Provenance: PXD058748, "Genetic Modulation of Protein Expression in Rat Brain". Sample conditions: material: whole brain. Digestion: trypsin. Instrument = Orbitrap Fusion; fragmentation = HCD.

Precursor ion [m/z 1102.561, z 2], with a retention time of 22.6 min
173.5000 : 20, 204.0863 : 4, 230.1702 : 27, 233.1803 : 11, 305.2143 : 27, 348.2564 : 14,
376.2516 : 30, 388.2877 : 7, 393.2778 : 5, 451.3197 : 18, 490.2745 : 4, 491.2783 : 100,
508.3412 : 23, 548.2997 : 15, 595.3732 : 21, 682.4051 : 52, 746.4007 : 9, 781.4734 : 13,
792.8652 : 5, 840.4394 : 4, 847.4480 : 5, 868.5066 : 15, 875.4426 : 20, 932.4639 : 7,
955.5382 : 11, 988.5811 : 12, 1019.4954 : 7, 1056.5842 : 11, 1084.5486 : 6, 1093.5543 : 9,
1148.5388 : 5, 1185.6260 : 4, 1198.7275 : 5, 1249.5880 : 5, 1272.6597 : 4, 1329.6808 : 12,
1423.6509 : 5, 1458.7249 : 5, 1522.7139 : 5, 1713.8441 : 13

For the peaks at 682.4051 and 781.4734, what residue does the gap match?
A gap of 99.0683 fits valine (V), residue mass 99.0684.

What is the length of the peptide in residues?
17 residues.

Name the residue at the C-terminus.
K = lysine.

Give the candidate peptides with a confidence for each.
[TMTpro]-ADGPTEGSETSSVSSGK[TMTpro] (0.99)

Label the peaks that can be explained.
305.2143	tag ion
348.2564	a1
376.2516	b1
451.3197	y1
491.2783	b2
508.3412	y2
548.2997	b3
595.3732	y3
682.4051	y4
746.4007	b5
781.4734	y5
847.4480	a6
868.5066	y6
875.4426	b6
932.4639	b7
955.5382	y7
1019.4954	b8
1056.5842	y8
1093.5543	precursor-H2O++
1148.5388	b9
1185.6260	y9
1249.5880	b10
1272.6597	y10
1329.6808	y11
1423.6509	b12
1458.7249	y12
1522.7139	b13
1713.8441	y15

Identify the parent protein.
Nuclear protein MDM1 (Mdm1, Q5PQN4), residues 500 to 516; number of other genes with the same peptide: 1.